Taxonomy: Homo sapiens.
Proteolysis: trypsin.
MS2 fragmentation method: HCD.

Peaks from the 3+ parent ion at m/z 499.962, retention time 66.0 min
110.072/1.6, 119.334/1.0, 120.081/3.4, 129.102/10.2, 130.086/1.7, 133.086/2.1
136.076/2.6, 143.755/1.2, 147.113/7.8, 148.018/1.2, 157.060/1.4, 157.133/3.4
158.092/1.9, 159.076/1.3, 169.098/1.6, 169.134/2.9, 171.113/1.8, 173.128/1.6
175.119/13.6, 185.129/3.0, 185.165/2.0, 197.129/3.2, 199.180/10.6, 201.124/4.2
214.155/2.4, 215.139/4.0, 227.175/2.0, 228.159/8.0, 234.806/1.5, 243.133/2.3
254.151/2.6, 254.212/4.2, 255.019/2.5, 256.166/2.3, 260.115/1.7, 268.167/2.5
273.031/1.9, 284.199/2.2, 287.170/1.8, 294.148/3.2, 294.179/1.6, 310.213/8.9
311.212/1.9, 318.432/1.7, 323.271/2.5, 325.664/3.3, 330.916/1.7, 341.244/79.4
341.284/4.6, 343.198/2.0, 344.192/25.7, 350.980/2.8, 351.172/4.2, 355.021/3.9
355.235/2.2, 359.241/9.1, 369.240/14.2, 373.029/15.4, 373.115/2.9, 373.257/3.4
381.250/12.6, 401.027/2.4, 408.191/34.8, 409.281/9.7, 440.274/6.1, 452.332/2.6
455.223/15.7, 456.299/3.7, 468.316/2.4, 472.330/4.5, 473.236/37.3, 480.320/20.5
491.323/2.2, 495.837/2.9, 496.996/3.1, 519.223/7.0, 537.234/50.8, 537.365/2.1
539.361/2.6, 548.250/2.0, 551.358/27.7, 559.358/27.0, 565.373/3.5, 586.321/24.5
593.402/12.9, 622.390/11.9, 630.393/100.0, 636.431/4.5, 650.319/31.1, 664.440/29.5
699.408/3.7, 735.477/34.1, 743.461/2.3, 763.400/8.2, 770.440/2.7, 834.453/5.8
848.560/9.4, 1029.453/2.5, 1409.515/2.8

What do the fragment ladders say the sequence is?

Charge 3+ and m/z 499.962 put the neutral mass of the precursor at 1496.864 Da.

Take water plus a proton (19.018) as the start and read the y series from the C-terminus:
y1 147.113: +128.095 = K
y2 294.148: +147.035 = M(+15.99)
y3 351.172: +57.024 = G
y4 408.191: +57.019 = G
y5 537.234: +129.043 = E
y6 650.319: +113.085 = L/I
y7 763.400: +113.081 = L/I
From the last y ion to the intact peptide (MH+): 734.47 = a gap, not read here

b ladder as read from the N-terminus, with a proton (1.007) as the base:
b2 169.098: +168.091 = possibly A + P (order not shown)
b3 268.167: +99.069 = V
b4 381.250: +113.083 = L/I
b5 480.320: +99.070 = V
b6 551.358: +71.038 = A
b7 664.440: +113.082 = L/I
b8 735.477: +71.037 = A
b9 848.560: +113.083 = L/I

Partial sequence: (168.091 Da)VLVALALLEGGM[Oxidation]K. Any L could be I.

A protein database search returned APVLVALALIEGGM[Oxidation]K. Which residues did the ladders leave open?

The gap of 168.091 is AP, calculated 168.090.
The whole peptide comes to 1496.864 Da, against 1496.864 measured.

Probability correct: 99%
What each peak is: 147.11 = y1, 294.15 = y2, 351.17 = y3, 408.19 = y4, 537.23 = y5, 650.32 = y6, 325.66 = y6++, 763.40 = y7, 169.10 = b2, 268.17 = b3, 381.25 = b4, 480.32 = b5, 551.36 = b6, 664.44 = b7, 735.48 = b8, 848.56 = b9, 129.10 = y1-H2O, 130.09 = y1-NH3, 287.17 = y3-CH4SO, 344.19 = y4-CH4SO, 473.24 = y5-CH4SO, 519.22 = y5-H2O, 260.12 = y5-H2O++, 586.32 = y6-CH4SO, 699.41 = y7-CH4SO, 770.44 = y8-CH4SO, 256.17 = int(ALA), 284.20 = int(LVA), 310.21 = int(PVL), 355.24 = int(VALA), 409.28 = int(PVLV), 593.40 = int(PVLVAL)